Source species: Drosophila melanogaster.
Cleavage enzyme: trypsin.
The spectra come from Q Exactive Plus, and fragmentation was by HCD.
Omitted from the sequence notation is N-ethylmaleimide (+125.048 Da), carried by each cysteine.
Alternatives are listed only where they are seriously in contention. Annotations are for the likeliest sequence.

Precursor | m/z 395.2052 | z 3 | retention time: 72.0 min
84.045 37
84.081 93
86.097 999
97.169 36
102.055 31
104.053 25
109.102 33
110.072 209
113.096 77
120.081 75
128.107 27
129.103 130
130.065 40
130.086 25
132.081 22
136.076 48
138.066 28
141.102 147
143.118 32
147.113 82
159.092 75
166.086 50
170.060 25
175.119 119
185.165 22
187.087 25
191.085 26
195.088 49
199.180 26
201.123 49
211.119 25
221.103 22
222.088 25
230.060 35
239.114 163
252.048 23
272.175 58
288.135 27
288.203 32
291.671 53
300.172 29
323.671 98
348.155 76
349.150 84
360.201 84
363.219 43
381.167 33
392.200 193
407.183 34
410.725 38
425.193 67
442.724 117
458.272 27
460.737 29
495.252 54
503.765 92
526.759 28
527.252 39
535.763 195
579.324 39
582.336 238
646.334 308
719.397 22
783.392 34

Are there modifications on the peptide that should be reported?
Yes, as follows: oxidation on M6.

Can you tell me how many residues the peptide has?
It has 9 residues.

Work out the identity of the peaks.
y1 +R at 175.12 | y2 +L at 288.20 | y5 +PM(+15.99)N at 646.33 | y5^2 at 323.67 | y6 +H at 783.39 | y6^2 at 392.20 | y7^2 +T at 442.72 | y8^2 +W at 535.76 | b2 +IW at 300.17 | y5-CH4SO at 582.34 | y5-CH4SO^2 at 291.67 | y6-CH4SO at 719.40 | y6-CH4SO^2 at 360.20 | y7-CH4SO^2 at 410.73 | y8-CH4SO^2 at 503.77 | y8-H2O^2 at 526.76 | y8-NH3^2 at 527.25 | a2 at 272.18 | internal TH-CO at 211.12 | internal TH-H2O at 221.10 | internal TH at 239.11 | internal WT at 288.14 | internal WTH-H2O at 407.18 | internal WTH at 425.19 | Imm-L/I at 86.10 | Imm-M at 104.05 | Imm-H at 110.07 | Imm-W at 159.09

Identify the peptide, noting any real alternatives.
{"IWTHPM(+15.99)NLR": "almost certain"}